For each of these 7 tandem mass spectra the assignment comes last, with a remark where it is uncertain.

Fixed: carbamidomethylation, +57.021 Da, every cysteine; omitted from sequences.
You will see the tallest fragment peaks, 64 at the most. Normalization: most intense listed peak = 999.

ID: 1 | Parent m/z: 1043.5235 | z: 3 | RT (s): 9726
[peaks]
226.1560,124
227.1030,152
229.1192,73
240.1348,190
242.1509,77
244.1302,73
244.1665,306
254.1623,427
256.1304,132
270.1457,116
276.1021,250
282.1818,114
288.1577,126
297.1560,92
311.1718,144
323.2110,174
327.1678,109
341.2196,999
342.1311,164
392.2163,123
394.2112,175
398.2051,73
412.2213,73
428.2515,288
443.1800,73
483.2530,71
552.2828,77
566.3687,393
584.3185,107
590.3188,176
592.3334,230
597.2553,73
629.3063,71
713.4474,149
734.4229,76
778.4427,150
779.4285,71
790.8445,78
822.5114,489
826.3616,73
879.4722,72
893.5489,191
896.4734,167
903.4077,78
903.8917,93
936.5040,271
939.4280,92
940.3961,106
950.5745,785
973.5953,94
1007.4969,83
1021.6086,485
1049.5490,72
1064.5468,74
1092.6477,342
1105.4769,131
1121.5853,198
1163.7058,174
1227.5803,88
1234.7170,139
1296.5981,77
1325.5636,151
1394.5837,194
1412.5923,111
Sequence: RPSYS(ph)SSLFGYSPAAATAAAAAGAPALLSPPK
Match probability: 25%
Lower-ranked matches: RPSYSS(ph)SLFGYSPAAATAAAAAGAPALLSPPK, 25%; RPS(ph)YSSSLFGYSPAAATAAAAAGAPALLSPPK, 25%; RPSYSSS(ph)LFGYSPAAATAAAAAGAPALLSPPK, 15%
Too few site-determining ions to place the modification firmly.
Source protein: AT-rich interactive domain-containing protein 3B (ARID3B, Q8IVW6); Species: Homo sapiens
Annotated peaks for the first candidate:
- 226.1560: y2-H2O+
- 240.1348: internal-PAA
- 244.1302: internal-AAT
- 244.1665: y2+
- 254.1623: b2+
- 256.1304: internal-SPA
- 270.1457: internal-SSL-H2O
- 282.1818: internal-PAL
- 288.1577: internal-SSL
- 297.1560: internal-AGAP
- 311.1718: internal-PAAA
- 323.2110: y3-H2O+
- 327.1678: internal-SPAA
- 341.2196: y3+
- 412.2213: internal-PAAAT
- 428.2515: y4+
- 790.8445: b14++
- 822.5114: y8+
- 826.3616: b15++
- 893.5489: y9+
- 903.4077: b17-H2O++
- 903.8917: b17-NH3++
- 940.3961: b8-H2O+
- 950.5745: y10+
- 1007.4969: b9-H3PO4+
- 1021.6086: y11+
- 1092.6477: y12+
- 1105.4769: b9+
- 1227.5803: b11-H3PO4+
- 1234.7170: y14+
- 1325.5636: b11+
- 1394.5837: b12-H2O+
- 1412.5923: b12+

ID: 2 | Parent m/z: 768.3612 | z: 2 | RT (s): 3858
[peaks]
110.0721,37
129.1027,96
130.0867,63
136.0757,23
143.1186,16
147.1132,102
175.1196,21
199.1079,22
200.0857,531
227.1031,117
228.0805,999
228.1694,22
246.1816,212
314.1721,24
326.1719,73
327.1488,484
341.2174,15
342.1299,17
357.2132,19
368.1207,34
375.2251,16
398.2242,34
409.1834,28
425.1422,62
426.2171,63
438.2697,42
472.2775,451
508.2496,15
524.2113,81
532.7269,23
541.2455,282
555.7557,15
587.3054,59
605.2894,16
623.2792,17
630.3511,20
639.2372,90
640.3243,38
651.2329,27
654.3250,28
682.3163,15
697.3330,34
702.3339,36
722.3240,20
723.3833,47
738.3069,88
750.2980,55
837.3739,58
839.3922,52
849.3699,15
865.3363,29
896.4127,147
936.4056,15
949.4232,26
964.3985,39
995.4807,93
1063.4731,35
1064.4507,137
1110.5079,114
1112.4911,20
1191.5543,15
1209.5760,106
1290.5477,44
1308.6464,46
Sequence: TPCNAGTFSQPEKV
Match probability: 80%
Lower-ranked matches: something unlisted, 20%
Annotated peaks:
- 199.1079: b2+
- 228.1694: y2-H2O+
- 246.1816: y2+
- 357.2132: y3-H2O+
- 375.2251: y3+
- 472.2775: y4+
- 849.3699: b8+
- 1064.4507: b10+
- 1290.5477: b12+

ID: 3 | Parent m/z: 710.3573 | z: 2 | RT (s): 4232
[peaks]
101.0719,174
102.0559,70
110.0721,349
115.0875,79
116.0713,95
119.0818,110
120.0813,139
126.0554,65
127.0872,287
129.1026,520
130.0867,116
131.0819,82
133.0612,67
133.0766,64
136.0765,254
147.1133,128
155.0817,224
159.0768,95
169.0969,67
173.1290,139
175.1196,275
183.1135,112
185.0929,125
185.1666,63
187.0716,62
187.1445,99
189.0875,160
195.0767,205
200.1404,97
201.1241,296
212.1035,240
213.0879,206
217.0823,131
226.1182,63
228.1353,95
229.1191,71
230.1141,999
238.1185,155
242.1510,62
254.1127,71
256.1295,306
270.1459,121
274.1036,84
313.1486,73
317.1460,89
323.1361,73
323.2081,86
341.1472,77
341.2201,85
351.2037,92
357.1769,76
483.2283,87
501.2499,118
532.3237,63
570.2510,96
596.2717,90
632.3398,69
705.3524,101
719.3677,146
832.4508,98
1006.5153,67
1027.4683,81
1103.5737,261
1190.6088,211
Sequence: TQSPSSLSASLGER
Match probability: 99%
Modifications: none
Annotated peaks:
- 101.0719: immonium Q
- 102.0559: immonium E
- 175.1196: y1+
- 212.1035: b2-H2O+
- 213.0879: b2-NH3+
- 230.1141: b2+
- 313.1486: internal-QSP
- 317.1460: b3+
- 483.2283: b5-H2O+
- 570.2510: b6-H2O+
- 632.3398: y6+
- 719.3677: y7+
- 832.4508: y8+
- 1006.5153: y10+
- 1103.5737: y11+
- 1190.6088: y12+

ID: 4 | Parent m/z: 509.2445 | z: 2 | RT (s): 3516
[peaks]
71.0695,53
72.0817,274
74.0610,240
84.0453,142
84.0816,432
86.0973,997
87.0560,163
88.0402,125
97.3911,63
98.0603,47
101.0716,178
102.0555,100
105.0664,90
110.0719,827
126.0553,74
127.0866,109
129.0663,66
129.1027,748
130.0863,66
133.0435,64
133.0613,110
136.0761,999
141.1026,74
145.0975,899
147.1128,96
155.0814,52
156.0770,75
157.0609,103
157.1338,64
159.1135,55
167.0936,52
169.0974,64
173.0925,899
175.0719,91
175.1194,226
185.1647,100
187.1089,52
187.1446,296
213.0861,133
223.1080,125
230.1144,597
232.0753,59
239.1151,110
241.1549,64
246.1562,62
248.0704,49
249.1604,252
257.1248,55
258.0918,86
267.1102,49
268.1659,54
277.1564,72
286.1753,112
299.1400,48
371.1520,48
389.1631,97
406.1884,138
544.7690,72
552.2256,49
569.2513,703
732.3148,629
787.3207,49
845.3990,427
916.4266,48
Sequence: TAIYYCAR
Match probability: 50%
Lower-ranked matches: TALYYCAR, 50%
Leucine and isoleucine cannot be told apart here.
Annotated peaks for the first candidate:
- 74.0610: a1+
- 86.0973: immonium L/I
- 133.0435: immonium C(cam)
- 136.0761: immonium Y
- 145.0975: a2+
- 155.0814: b2-H2O+
- 173.0925: b2+
- 175.1194: y1+
- 232.0753: internal-CA
- 246.1562: y2+
- 249.1604: internal-IY-CO
- 268.1659: b3-H2O+
- 277.1564: internal-IY
- 286.1753: b3+
- 389.1631: y3-NH3+
- 406.1884: y3+
- 552.2256: y4-NH3+
- 569.2513: y4+
- 732.3148: y5+
- 845.3990: y6+

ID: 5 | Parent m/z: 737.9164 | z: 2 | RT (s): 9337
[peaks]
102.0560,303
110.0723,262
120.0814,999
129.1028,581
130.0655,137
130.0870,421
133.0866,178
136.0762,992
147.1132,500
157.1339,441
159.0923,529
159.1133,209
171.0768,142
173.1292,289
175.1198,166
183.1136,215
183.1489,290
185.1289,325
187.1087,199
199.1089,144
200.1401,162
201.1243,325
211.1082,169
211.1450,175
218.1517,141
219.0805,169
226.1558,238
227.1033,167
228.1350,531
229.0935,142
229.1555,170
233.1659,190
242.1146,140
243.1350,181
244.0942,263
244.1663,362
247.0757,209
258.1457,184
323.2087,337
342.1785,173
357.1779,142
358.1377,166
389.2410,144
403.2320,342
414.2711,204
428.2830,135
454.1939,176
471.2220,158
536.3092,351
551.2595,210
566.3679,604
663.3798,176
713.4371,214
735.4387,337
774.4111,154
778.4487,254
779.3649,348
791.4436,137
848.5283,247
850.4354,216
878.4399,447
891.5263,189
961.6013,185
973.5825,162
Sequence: LNNELLAK(carb)FLEK
Match probability: 90%
Modifications: carbamylation on K8; Source protein: Alpha-1-antiproteinase (SERPINA1, P34955); Species: Bos taurus
Annotated peaks:
- 102.0560: immonium E
- 120.0814: immonium F
- 129.1028: y1-H2O+
- 130.0870: y1-NH3+
- 147.1132: y1+
- 200.1401: a2+
- 211.1082: b2-NH3+
- 228.1350: b2+
- 258.1457: y2-H2O+
- 342.1785: b3+
- 357.1779: internal-NEL
- 358.1377: internal-NNE
- 389.2410: y3+
- 454.1939: b4-NH3+
- 471.2220: b4+
- 536.3092: y4+
- 778.4487: y6+
- 891.5263: y7+

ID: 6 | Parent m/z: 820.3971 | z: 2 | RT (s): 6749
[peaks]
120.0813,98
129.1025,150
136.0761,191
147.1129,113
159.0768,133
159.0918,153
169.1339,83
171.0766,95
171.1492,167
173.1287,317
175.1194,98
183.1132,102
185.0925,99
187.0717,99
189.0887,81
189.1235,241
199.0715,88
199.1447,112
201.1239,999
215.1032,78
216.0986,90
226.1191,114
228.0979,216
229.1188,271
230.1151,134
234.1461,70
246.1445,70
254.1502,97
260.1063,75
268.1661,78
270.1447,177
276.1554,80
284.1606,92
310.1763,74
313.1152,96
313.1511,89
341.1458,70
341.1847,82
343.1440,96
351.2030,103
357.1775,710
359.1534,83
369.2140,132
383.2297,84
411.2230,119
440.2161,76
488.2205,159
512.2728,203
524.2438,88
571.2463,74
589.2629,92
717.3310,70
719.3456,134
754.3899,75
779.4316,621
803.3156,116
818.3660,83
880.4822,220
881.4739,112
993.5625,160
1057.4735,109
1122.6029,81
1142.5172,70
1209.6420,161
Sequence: DIQMTQTTSSLSASLG
Match probability: 99%
Modifications: none
Annotated peaks:
- 189.1235: y2+
- 201.1239: a2+
- 229.1188: b2+
- 276.1554: y3+
- 357.1775: b3+
- 488.2205: b4+
- 571.2463: b5-H2O+
- 589.2629: b5+
- 717.3310: b6+
- 818.3660: b7+

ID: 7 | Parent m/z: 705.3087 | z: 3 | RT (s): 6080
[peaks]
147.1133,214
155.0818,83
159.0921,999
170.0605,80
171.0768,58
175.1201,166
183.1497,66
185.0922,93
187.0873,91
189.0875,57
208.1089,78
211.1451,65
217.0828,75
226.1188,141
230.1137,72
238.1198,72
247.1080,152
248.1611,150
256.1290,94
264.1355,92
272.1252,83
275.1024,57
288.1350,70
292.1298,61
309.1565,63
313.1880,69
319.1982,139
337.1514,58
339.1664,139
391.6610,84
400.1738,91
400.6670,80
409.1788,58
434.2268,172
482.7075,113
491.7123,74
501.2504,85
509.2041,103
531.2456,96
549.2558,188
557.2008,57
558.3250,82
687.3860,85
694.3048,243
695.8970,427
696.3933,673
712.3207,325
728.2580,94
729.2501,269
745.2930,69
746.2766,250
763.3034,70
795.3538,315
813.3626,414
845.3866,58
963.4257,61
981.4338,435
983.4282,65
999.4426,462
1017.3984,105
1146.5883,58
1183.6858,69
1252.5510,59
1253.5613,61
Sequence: unknown

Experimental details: Protein cleavage by trypsin. Which instrument and fragmentation? Q Exactive HF and HCD.